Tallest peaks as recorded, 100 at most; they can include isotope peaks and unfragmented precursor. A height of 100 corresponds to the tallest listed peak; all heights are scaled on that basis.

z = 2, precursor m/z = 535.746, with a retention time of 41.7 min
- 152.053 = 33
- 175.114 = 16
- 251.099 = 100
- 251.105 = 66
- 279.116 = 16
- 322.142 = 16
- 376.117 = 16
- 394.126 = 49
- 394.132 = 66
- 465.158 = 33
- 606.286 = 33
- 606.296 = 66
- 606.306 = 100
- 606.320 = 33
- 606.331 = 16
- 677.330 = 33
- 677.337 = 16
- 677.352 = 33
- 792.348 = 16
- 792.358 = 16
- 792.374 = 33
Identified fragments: y5 = 606.296, y6 +A = 677.337, y7 +D = 792.358, b3 +DYD = 394.126, b4 +A = 465.158, b3-H2O = 376.117, a2 = 251.105
Proposed sequence: DYDAPYNGR
Confidence: very likely
Lower-ranked matches: none
Mods: none; Chemical formula: C46H63N13O17; Monoisotopic mass: 1069.4465 Da; From protein: SERRATE/Ars2 C-terminal domain-containing protein (CHLRE_13g575900v5, A0A2K3D001); Position in protein: 74-82; Measured neutral mass: 1069.477 Da

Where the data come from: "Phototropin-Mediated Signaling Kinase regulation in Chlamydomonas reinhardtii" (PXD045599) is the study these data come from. The sample comes from Chlamydomonas reinhardtii. Phosphoproteomics of Chlamydomonas reinhardtii wild type and phototropin mutant cells to find kinases in the phototropin signaling pathway. Cells were dark acclimated and then exposed to blue light. enzyme=trypsin. Tandem mass spectra were obtained on TripleTOF 5600.